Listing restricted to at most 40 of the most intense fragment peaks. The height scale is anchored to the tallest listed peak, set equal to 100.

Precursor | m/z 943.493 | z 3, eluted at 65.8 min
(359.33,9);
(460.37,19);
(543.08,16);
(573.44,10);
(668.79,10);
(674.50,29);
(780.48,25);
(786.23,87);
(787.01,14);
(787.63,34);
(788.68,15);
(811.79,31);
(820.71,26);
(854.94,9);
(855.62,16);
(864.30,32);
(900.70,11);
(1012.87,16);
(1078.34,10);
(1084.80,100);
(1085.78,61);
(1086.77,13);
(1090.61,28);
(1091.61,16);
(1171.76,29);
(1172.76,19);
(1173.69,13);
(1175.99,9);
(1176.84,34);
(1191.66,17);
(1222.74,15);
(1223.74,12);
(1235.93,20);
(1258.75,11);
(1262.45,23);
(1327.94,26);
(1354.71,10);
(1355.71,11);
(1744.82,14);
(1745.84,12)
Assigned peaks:
  1084.80 y10
  786.23 b10^2+
  1085.78 y10 isotope
  787.63 y7
  864.30 b12-H2O^2+
  674.50 y6
  1171.76 y11
  1090.61 b6
  1327.94 b21^2+
  820.71 b11-H2O^2+
  780.48 b4
  1262.45 b20-H2O^2+
  1235.93 b19^2+
  460.37 y4
  1172.76 y11 isotope
  1191.66 b7
  543.08 y10^2+
  1091.61 b6 isotope
  788.68 y7 isotope
  1744.82 b12
  1745.84 b12 isotope
  900.70 y8
  1258.75 y12
  1354.71 b8
  573.44 y5
  1078.34 b16^2+
  359.33 y3
Potential peptides:
#1 (+304.21)-FEQAFYTYDTSSPSILTLTAIR - confident, 99%
Mods: an iTRAQ 8-plex tag on the N-terminus; Molecular formula: C123[13C]7H198N29[15N]O40; Cleavages seen: 14 of 21; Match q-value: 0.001; Observed mass: 2827.457 Da

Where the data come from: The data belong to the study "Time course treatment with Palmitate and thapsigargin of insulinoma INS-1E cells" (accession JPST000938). Sample origin: Rattus rattus. The sample: material: INS-1E insulinoma cells; strain: INS-1E. Protein digestion was performed with trypsin. The peptide ions were fragmented by CID; the mass spectrometer was LTQ Orbitrap Velos. Fragment masses are of low resolution, good to about 0.5 m/z.